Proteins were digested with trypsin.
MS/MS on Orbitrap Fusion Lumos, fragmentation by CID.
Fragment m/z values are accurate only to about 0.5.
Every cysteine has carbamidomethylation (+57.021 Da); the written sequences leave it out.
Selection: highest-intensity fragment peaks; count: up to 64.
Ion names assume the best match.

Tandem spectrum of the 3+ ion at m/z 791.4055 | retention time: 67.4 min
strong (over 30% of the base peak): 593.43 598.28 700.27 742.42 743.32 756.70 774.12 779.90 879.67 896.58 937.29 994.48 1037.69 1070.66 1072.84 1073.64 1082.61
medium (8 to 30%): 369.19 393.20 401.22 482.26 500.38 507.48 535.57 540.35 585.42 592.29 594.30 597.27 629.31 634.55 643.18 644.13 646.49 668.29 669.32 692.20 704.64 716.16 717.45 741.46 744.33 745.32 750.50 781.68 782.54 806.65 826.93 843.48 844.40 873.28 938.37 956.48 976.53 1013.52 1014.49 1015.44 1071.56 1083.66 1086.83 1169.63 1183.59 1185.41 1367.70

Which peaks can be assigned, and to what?
393.20 (y3 +AFR), 742.42 (y6 +PDH), 956.48 (y8 +TL), 1013.52 (y9 +G), 507.48 (y9++), 1070.66 (y10 +G), 1169.63 (y11 +V), 585.42 (y11++), 756.70 (y14++ +TQL), 879.67 (y16++ +FV), 937.29 (y17++ +D), 994.48 (y18++ +N), 1037.69 (y19++ +S), 692.20 (y19+++), 1072.84 (y20++ +A), 500.38 (b5), 369.19 (b4-NH3), 482.26 (b5-H2O), 597.27 (b6-H2O), 598.28 (b6-NH3), 843.48 (b8-H2O), 593.43 (b11-H2O++), 750.50 (b15-H2O++), 743.32 (y6 iso1), 844.40 (b8-H2O iso1), 1014.49 (y9 iso1), 1071.56 (y10 iso1)

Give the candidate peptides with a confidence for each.
QVASNDFVTQLVGGTLPDHAFR (confidence 99%)

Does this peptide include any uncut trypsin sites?
Count: 0.